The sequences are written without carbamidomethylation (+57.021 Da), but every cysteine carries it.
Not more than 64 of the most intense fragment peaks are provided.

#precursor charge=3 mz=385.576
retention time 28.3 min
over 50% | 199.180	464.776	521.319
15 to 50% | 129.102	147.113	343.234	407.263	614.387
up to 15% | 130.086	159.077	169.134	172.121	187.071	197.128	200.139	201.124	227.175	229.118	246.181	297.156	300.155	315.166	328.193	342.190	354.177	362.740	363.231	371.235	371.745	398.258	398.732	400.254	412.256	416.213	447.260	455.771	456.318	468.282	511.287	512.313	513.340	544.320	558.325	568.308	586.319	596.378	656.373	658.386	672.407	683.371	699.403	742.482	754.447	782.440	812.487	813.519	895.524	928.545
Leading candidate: LIDAKTGLPVK 99%
PTMs: none; Share of listed intensity explained: 90%; Cleavages seen: 10 of 10; Precursor neutral mass: 1153.706 Da; Stretches of unproven order: none
Labelled peaks: 464.78 [y(9)^2] | 199.18 [a(2)] | 521.32 [y(10)^2] | 614.39 [y(6)] | 129.10 [y(1)-H2O] | 407.26 [y(8)^2] | 343.23 [y(3)] | 147.11 [y(1)] | 371.75 [y(7)^2] | 513.34 [y(5)] | 227.18 [b(2)] | 455.77 [y(9)-H2O^2] | 130.09 [y(1)-NH3] | 742.48 [y(7)] | 398.26 [y(8)-H2O^2] | 512.31 [y(10)-H2O^2] | 200.14 [AK internal] | 596.38 [y(6)-H2O] | 813.52 [y(8)] | 229.12 [ID internal] | 159.08 [TG internal] | 928.55 [y(9)] | 699.40 [b(7)] | 246.18 [y(2)] | 363.23 [y(7)-NH3^2] | 197.13 [PV internal] | 400.25 [KTGL internal] | 315.17 [DAK internal] | 187.07 [DA internal] | 300.16 [IDA internal] | 416.21 [DAKT internal] | 169.13 [PV-CO internal] | 201.12 [ID-CO internal] | 172.12 [y(3)^2] | 362.74 [y(7)-H2O^2] | 456.32 [y(4)] | 812.49 [b(8)]

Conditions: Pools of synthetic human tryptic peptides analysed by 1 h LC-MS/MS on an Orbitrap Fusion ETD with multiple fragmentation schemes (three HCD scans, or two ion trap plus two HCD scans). Sample conditions: run type: standard. Ion dissociation was performed by HCD. Material: synthetic peptides.